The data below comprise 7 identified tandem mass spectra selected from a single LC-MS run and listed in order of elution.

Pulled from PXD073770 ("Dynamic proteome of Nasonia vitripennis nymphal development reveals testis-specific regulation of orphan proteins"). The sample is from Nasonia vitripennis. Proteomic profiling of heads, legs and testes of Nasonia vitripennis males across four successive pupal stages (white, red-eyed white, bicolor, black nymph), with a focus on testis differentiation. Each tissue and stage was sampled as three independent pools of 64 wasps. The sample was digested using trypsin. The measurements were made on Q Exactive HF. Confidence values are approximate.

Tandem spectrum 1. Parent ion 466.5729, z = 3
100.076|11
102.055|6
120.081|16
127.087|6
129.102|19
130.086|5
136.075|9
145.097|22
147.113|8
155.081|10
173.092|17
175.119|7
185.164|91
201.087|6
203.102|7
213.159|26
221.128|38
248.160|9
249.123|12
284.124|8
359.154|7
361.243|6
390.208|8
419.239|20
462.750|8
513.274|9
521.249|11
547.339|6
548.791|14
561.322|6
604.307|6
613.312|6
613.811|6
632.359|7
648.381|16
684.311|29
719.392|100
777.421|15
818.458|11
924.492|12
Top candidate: ATEATFETKPFR
Assignment confidence: 99%
Other candidates: n/a
PTMs: none
Molecular formula: C63H96N16O20
Error: -1.3 ppm
Backbone bonds with an ion: 9 of 11
Assignments: Imm-E at 102.055, Imm-F at 120.081, a2 at 145.097, b2-H2O at 155.081, b2 at 173.092, y1 at 175.119, b3-H2O at 284.124, y3 at 419.239, y7++ at 462.750, y8++ at 513.274, y4 at 547.339, y9++ at 548.791, y10-H2O++ at 604.307, y10++ at 613.312, y10++ isotope at 613.811, y5 at 648.381, y6 at 777.421, y7 at 924.492

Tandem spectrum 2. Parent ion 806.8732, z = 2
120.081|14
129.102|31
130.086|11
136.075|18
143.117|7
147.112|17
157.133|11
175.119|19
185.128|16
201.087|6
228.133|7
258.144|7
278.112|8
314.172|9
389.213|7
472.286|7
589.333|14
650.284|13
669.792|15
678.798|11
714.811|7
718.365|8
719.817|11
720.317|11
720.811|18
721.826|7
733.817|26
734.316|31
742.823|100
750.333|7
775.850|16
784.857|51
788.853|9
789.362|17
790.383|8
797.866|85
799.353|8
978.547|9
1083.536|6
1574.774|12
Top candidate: LAEAEETIESLNQK with a calcium ion in place of two protons (+37.947 Da); the site is not settled
Assignment confidence: 90%
Other candidates: n/a
Assignments: y1-H2O at 129.102, y1-NH3 at 130.086, y1 at 147.112, a2 at 157.133, b2 at 185.128, y2-NH3 at 258.144, b3 at 314.172, y3 at 389.213, y5 at 589.333, y11++ at 650.284, y12++ at 714.811, y6 at 718.365, y13++ at 750.333, prec-H2O++ at 797.866

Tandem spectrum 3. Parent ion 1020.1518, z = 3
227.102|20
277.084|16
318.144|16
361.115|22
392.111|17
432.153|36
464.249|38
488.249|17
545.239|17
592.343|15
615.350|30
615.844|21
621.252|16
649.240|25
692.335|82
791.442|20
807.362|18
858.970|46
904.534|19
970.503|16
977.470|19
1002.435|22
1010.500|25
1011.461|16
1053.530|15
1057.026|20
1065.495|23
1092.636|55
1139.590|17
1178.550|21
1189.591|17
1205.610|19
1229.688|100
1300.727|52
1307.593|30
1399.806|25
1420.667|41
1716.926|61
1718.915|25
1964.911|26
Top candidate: M(+15.99)EDSGIMATAC(+57.02)GTPGYVAPEVLAQKPYGK with an M+1 precursor
Assignment confidence: 90%
Other candidates: n/a
PTMs: oxidation on M1 and carbamidomethylation on C11
Molecular formula: C132H209N33O44S3
Backbone bonds with an ion: 13 of 28
Assignments: int PE at 227.102, b2 at 277.084, int PGY at 318.144, b3 at 392.111, y4 at 464.249, int PGYVA at 488.249, y5 at 592.343, y11++ at 615.350, a6 at 621.252, b6 at 649.240, y7 at 791.442, y16++ at 858.970, y8 at 904.534, y20++ at 1053.530, y22++ at 1139.590, y11 at 1229.688, y12 at 1300.727, y13 at 1399.806, y16 at 1716.926

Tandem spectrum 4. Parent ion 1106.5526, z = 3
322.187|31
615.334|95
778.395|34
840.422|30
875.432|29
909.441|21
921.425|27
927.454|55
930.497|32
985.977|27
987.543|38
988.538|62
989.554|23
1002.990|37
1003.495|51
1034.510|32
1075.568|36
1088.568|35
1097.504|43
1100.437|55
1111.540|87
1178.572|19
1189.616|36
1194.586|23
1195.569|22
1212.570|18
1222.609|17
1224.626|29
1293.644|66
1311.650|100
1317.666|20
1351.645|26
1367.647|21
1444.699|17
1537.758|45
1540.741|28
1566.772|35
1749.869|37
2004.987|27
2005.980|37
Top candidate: LHLSSSSGASPTSVPSAPSTLEM(+15.99)SPIYPEIEK with an M+2 precursor
Assignment confidence: 90%
Other candidates: n/a
PTMs: oxidation on M23
Molecular formula: C144H231N35O52S
Backbone bonds with an ion: 11 of 31
Assignments: y5 at 615.334, y6 at 778.395, b9 at 840.422, y15++ at 875.432, b10-H2O at 909.441, b10 at 927.454, y8 at 988.538, y18++ at 1002.990, y18++ isotope at 1003.495, y9 at 1075.568, b13-H2O at 1194.586, b13 at 1212.570, y10 at 1222.609, b14-H2O at 1293.644, b14 at 1311.650, y11 at 1351.645, b17 at 1566.772, y15 at 1749.869, y18 at 2004.987, y18 isotope at 2005.980

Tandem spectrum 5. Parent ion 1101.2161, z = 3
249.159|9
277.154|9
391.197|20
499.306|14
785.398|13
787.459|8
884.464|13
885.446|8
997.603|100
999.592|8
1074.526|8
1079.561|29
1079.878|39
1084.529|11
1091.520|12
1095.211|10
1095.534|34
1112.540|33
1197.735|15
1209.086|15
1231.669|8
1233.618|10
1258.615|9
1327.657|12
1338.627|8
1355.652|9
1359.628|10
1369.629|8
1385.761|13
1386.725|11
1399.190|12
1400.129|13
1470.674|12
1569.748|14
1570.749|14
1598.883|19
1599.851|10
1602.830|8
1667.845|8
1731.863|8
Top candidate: LYNISGHVNNPC(+57.02)TVEEEM(+15.99)SIPLKELIER with an M+1 precursor
Assignment confidence: 99%
Other candidates: n/a
PTMs: carbamidomethylation on C12 and oxidation on M18
Molecular formula: C142H230N38O48S2
Backbone bonds with an ion: 14 of 27
Assignments: a2 at 249.159, b2 at 277.154, b3 at 391.197, y8++ at 499.306, b7 at 785.398, y6 at 787.459, b8 at 884.464, y8 at 997.603, prec-NH3+++ at 1095.211, b10-NH3 at 1095.534, b10 at 1112.540, y10 at 1197.735, y20++ at 1209.086, y21++ at 1258.615, y23++ at 1355.652, b12 at 1369.629, y24++ at 1399.190, b13 at 1470.674, b14 at 1569.748, b14 isotope at 1570.749, y13 at 1602.830, y14 at 1731.863

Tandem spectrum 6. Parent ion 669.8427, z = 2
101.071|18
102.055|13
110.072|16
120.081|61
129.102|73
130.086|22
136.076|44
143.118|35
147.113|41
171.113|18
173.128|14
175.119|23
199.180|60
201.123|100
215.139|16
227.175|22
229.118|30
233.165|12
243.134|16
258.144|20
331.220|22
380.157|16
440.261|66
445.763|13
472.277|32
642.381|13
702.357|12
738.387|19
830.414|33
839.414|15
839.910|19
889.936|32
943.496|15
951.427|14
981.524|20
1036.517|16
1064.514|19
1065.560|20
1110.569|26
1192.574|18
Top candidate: DLEDLELTIQK plus a sodium ion in place of a proton (+21.982 Da), site not determined
Assignment confidence: 90%
Other candidates: n/a
Assignments: Imm-Q at 101.071, Imm-E at 102.055, y1-H2O at 129.102, y1-NH3 at 130.086, y1 at 147.113, a2 at 201.123, b2 at 229.118, y2-NH3 at 258.144, y4-NH3 at 472.277, b8 at 951.427, y8 at 981.524, a9 at 1036.517, b9 at 1064.514, y9 at 1110.569, b10 at 1192.574

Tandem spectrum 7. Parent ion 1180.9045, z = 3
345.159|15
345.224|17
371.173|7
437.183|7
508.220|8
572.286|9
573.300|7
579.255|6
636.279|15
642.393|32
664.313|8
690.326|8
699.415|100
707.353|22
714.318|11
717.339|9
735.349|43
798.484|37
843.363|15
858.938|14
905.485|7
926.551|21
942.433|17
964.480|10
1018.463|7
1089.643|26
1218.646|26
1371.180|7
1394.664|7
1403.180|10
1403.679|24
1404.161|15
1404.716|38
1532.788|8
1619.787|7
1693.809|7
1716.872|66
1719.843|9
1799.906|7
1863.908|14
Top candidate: AC(+57.02)LYAGVPIC(+57.02)GTNAEVM(+15.99)PSQWEYQVGPSLGIR with an M+1 precursor
Assignment confidence: 95%
Other candidates: AC(+57.02)LYAGVPIC(+57.02)GTN(+0.98)AEVM(+15.99)PSQWEYQVGPSLGIR (confidence 5%)
The extra dalton could be deamidation or an isotope peak.
PTMs: carbamidomethylation on C2, carbamidomethylation on C10 and oxidation on M17
Molecular formula: C155H239N41O48S3
Backbone bonds with an ion: 15 of 31
Assignments (top candidate): b3 at 345.159, y3 at 345.224, int PIC(+57.02) at 371.173, int C(+57.02)LY at 437.183, b4 at 508.220, b5 at 579.255, b6 at 636.279, y6 at 642.393, y7 at 699.415, a7 at 707.353, b7-H2O at 717.339, b7 at 735.349, y8 at 798.484, y15++ at 858.938, y9 at 926.551, y11 at 1218.646, y25-CH4SO++ at 1371.180, y25-NH3++ at 1394.664, y25++ at 1403.180, y25++ isotope at 1403.679, y12 at 1404.716, y13 at 1532.788, y15 at 1716.872, y16-CH4SO at 1799.906, y16 at 1863.908